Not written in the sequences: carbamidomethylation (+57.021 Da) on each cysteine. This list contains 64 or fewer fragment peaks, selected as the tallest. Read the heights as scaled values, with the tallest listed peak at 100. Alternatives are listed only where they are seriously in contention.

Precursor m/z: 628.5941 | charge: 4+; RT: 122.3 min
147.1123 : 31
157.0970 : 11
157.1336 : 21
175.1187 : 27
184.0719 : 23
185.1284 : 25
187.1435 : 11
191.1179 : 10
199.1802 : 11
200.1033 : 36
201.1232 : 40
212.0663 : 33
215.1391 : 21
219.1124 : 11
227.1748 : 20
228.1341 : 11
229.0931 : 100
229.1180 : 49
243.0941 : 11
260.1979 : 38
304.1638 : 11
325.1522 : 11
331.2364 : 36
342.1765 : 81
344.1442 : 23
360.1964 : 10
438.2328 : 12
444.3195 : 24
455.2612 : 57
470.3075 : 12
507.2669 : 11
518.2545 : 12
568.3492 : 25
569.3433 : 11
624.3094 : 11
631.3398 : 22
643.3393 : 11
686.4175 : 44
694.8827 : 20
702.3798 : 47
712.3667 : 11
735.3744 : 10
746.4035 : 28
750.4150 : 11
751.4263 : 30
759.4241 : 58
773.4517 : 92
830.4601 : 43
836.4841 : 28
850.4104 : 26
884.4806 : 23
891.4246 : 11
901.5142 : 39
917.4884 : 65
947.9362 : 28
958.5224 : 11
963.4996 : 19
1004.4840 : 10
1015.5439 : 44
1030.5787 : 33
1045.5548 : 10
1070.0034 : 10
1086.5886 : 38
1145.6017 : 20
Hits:
* NNILLQAGTSTLAQANQSNQLALK 99%
Molecular formula: C106H183N33O37
Error: +0.8 ppm
Cleavages seen: 15 of 23
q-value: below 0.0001
Neutral mass: 2510.347 Da
Peak identities: 147.1123 y1 | 260.1979 y2 | 331.2364 y3 | 444.3195 y4 | 686.4175 y6 | 773.4517 y7 | 901.5142 y8 | 1015.5439 y9 | 1086.5886 y10 | 643.3393 y12 2+ | 750.4150 y14 2+ | 229.0931 b2 | 342.1765 b3 | 455.2612 b4 | 568.3492 b5 | 884.4806 y8-NH3 | 963.4996 y19-H2O 2+ | 212.0663 b2-NH3 | 325.1522 b3-NH3 | 438.2328 b4-NH3 | 157.1336 LA-CO internal | 185.1284 LA internal | 187.1435 TL-CO internal | 199.1802 IL-CO internal | 200.1033 QA internal | 215.1391 TL internal | 227.1748 IL internal | 228.1341 NI internal

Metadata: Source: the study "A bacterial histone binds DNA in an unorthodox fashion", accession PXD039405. Sample conditions: organism: Bdellovibrio bacteriovorus; material: cells; extract: whole cell extract; method: Q Exactive, HCD, 120 min gradient. Protein digestion was performed with trypsin. Fragmentation by HCD.